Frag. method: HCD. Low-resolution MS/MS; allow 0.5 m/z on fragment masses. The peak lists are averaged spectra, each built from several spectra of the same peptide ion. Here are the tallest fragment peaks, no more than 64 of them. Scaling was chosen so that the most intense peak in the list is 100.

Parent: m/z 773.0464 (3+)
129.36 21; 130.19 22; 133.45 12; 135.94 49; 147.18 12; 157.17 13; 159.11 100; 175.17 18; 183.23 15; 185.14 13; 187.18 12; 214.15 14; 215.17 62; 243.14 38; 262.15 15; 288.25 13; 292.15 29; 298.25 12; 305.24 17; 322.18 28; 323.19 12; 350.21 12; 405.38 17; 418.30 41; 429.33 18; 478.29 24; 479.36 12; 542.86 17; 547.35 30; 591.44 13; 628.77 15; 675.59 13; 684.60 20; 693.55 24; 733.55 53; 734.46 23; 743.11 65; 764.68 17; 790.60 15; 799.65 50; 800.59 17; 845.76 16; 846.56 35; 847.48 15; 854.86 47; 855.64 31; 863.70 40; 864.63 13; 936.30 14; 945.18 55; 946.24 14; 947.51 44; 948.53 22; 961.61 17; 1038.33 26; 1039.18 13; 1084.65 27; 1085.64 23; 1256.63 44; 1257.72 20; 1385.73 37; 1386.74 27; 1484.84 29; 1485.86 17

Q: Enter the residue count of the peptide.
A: It contains 19 residues.

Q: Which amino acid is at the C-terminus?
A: Arginine, written R.

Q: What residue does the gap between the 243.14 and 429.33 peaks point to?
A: Measured gap 186.19 versus residue mass 186.08: a match to tryptophan (W).

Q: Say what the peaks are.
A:
| m/z | ion |
|---|---|
| 175.17 | y1 +R |
| 262.15 | y2 +S |
| 418.30 | y4 +GV |
| 547.35 | y5 +E |
| 733.55 | y6 +W |
| 846.56 | y7 +L |
| 947.51 | y8 +T |
| 1084.65 | y9 +H |
| 542.86 | y9++ |
| 1256.63 | y11 +GD |
| 628.77 | y11++ |
| 1385.73 | y12 +E |
| 693.55 | y12++ |
| 1484.84 | y13 +V |
| 743.11 | y13++ |
| 799.65 | y14++ +I |
| 863.70 | y15++ +Q |
| 945.18 | y16++ +Y |
| 1038.33 | y17++ +W |
| 243.14 | b2 +LE |
| 429.33 | b3 +W |
| 157.17 | y1-H2O |
| 591.44 | y10-H2O++ |
| 684.60 | y12-H2O++ |
| 790.60 | y14-H2O++ |
| 215.17 | a2 |
| 159.11 | W immonium |
| 734.46 | y6 13C |
| 847.48 | y7 13C |
| 948.53 | y8 13C |
| 1085.64 | y9 13C |
| 1257.72 | y11 13C |
| 1386.74 | y12 13C |
| 1485.86 | y13 13C |

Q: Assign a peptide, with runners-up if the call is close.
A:
- LEWYQIVEGDHTLWEGVSR [0.99]